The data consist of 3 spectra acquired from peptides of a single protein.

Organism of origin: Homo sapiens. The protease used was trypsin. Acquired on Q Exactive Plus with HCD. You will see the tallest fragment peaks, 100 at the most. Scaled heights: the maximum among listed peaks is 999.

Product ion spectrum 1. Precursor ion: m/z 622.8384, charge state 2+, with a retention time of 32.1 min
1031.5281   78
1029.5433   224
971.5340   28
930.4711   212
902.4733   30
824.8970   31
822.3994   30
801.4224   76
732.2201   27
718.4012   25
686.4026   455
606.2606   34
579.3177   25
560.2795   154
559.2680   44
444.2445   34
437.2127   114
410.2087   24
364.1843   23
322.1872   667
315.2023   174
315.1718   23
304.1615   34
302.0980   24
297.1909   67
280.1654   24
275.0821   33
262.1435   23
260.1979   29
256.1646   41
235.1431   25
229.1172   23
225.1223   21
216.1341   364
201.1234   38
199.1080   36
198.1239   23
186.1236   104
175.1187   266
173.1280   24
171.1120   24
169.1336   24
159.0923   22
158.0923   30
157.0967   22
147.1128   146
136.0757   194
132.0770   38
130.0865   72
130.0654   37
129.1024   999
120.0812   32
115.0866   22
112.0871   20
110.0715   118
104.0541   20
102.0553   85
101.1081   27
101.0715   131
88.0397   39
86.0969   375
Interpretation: SKVEDPAVIMR, near certain
Interpreted peaks:
y1	175.1187
y6	686.4026
y7	801.4224
y8	930.4711
y9	1029.5433
y10²⁺	579.3177
b2	216.1341
b3	315.2023
b4	444.2445
b5	559.2680
b7²⁺	364.1843
y1-NH3	158.0923
b2-H2O	198.1239
b2-NH3	199.1080
b3-H2O	297.1909
imm L/I	86.0969
imm D	88.0397
imm K	101.1081
imm E	102.0553
imm M	104.0541
imm R-NH3	112.0871

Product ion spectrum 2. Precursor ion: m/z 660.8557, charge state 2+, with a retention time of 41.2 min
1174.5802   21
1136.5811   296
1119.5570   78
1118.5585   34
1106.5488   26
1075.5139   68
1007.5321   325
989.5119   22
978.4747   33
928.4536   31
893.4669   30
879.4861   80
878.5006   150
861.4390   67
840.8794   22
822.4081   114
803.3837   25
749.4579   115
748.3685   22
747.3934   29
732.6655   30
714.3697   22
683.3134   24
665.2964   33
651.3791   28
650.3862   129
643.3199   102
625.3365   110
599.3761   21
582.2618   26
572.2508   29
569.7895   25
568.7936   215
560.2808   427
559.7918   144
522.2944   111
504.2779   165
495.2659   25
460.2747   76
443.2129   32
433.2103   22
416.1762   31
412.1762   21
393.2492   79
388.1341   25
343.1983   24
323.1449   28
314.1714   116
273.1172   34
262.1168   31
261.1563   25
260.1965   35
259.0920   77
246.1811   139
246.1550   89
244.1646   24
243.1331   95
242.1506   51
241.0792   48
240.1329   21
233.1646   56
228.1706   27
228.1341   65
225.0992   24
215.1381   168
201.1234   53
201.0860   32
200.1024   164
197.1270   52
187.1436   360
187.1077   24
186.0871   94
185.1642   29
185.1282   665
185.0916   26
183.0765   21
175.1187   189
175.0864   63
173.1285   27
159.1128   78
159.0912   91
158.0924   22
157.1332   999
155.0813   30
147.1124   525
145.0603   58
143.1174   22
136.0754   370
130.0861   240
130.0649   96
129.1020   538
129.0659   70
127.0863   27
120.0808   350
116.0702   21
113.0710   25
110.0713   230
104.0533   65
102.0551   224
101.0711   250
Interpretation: ALEEEVKEFVK, near certain
Interpreted peaks:
y1	147.1124
y2	246.1811
y3	393.2492
y4	522.2944
y5	650.3862
y6	749.4579
y7	878.5006
y8	1007.5321
y8²⁺	504.2779
y9	1136.5811
y9²⁺	568.7936
y10²⁺	625.3365
b2	185.1282
b3	314.1714
b4	443.2129
b5	572.2508
b8	928.4536
b9	1075.5139
b10	1174.5802
y1-H2O	129.1020
y1-NH3	130.0861
y2-H2O	228.1706
y8-H2O	989.5119
y8-H2O²⁺	495.2659
y9-H2O	1118.5585
y9-NH3	1119.5570
y9-H2O²⁺	559.7918
y9-NH3²⁺	560.2808
a2	157.1332
int(LE-CO)	215.1381
int(EE-H2O)	241.0792
int(LE)	243.1331
int(EE)	259.0920
int(EEE)	388.1341
imm E	102.0551
imm F	120.0808

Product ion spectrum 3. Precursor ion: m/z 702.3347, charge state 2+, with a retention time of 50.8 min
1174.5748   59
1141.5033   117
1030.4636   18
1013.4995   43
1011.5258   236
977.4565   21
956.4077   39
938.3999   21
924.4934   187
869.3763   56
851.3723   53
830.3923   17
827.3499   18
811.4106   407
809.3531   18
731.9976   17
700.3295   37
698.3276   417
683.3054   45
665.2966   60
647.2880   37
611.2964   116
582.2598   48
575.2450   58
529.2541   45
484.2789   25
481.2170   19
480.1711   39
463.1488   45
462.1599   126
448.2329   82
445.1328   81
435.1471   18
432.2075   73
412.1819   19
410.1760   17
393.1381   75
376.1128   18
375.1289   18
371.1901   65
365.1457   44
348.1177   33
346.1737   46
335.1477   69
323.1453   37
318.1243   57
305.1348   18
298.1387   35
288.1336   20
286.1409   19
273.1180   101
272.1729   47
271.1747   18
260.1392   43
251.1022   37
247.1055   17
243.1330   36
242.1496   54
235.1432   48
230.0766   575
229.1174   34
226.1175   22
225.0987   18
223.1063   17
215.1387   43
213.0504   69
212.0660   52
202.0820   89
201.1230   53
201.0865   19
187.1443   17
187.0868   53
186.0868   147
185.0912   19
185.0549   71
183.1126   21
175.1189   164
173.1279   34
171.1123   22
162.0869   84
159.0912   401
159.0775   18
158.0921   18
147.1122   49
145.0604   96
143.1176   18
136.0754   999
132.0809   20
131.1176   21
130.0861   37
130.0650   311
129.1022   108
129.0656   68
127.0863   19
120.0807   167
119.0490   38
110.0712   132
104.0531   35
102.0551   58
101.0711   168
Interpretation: DNYSLLSYIC[Carbamidomethyl]R, near certain
Interpreted peaks:
y1	175.1189
y2	335.1477
y3	448.2329
y4	611.2964
y5	698.3276
y6	811.4106
y7	924.4934
y8	1011.5258
b2	230.0766
b3	393.1381
b4	480.1711
y1-NH3	158.0921
y2-NH3	318.1243
b2-H2O	212.0660
b2-NH3	213.0504
b3-H2O	375.1289
b3-NH3	376.1128
b4-H2O	462.1599
b4-NH3	463.1488
b5-H2O	575.2450
a2	202.0820
a3	365.1457
int(SL-CO)	173.1279
int(SL-H2O)	183.1126
int(SL)	201.1230
int(YS-CO)	223.1063
int(YS)	251.1022
imm Y	136.0754

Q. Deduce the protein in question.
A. Rho GTPase-activating protein 25 (ARHGAP25, P42331).

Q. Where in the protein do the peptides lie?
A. DNYSLLSYICR (283-293), SKVEDPAVIMR (323-333), ALEEEVKEFVK (626-636).

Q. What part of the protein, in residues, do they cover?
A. Of 645 residues, they cover 33 (5%).